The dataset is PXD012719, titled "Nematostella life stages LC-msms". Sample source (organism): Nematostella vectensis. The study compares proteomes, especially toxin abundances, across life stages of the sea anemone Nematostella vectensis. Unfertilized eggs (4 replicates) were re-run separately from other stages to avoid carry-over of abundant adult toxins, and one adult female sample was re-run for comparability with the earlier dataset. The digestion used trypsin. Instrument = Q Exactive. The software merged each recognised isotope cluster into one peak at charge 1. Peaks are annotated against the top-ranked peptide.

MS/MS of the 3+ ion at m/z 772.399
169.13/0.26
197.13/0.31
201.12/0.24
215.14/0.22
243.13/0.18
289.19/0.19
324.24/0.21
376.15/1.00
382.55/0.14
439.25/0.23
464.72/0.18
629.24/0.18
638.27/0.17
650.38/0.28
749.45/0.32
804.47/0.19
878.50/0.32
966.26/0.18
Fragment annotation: y2-NH3+ = 201.12, a2+ = 215.14, b2+ = 243.13, y3+ = 289.19, int PYD = 376.15, int EPVI = 439.25, y6+ = 650.38, y7+ = 749.45, y8+ = 878.50
Possible identities:
- ELSEPVIPYDFFEVFLTAAK	very likely
Bonds covered: 5 of 19